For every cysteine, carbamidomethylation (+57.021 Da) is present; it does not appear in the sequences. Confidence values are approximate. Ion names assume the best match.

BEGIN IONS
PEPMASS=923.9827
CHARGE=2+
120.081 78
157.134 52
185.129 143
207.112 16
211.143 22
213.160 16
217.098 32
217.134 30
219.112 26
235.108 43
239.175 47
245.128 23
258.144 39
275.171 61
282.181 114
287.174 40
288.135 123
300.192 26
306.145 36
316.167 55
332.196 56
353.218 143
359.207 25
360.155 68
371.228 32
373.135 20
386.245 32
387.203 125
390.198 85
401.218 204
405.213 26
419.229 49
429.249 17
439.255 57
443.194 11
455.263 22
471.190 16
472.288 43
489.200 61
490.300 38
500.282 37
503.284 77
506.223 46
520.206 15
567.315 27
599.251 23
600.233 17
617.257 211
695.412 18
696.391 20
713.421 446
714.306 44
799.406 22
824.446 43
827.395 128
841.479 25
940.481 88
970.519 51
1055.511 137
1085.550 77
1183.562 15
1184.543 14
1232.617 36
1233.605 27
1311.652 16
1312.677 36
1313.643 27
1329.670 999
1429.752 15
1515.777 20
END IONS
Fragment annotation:
m/z 120.081: F immonium
m/z 157.134: a2
m/z 185.129: b2
m/z 207.112: int(FS-CO)
m/z 211.143: int(PI)
m/z 217.098: int(FS-H2O)
m/z 217.134: int(PF-CO)
m/z 219.112: int(AF)
m/z 235.108: int(FS)
m/z 245.128: int(PF)
m/z 258.144: y2-NH3
m/z 275.171: y2
m/z 288.135: int(AFS-H2O)
m/z 306.145: int(AFS)
m/z 332.196: b3
m/z 360.155: int(PFD)
m/z 373.135: int(DEQ)
m/z 390.198: y3
m/z 401.218: b4-H2O
m/z 405.213: int(AFSV)
m/z 419.229: b4
m/z 439.255: int(PIID)
m/z 489.200: int(PFDE)
m/z 500.282: b5-H2O
m/z 503.284: y4
m/z 520.206: int(FDEQ)
m/z 567.315: int(PIIDQ)
m/z 617.257: int(PFDEQ)
m/z 695.412: y6-H2O
m/z 696.391: y6-NH3
m/z 713.421: y6
m/z 714.306: int(PFDEQP)
m/z 824.446: y7-NH3
m/z 841.479: y7
m/z 970.519: y8
m/z 1085.550: y9
m/z 1232.617: y10
m/z 1311.652: y11-H2O
m/z 1329.670: y11
m/z 1515.777: y13
Putative IDs: {"IAFSVPFDEQPIIDQK": "99%"}
Monoisotopic mass: 1845.9513 Da | Mass error: -0.2 ppm | Share of listed intensity explained: 72% | Protein: Glyoxalase domain-containing protein 4 (LOC113491685, A0A7E5V8F7) | Location: 200-215 | Order not shown by the fragments: I1-A2, P11-I12, Q15-K16

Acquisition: The study covers Spodoptera frugiperda and Trichoplusia ni. Proteolytic enzyme: trypsin. Fragment peaks have been charge-reduced to 1+ wherever their charge could be determined.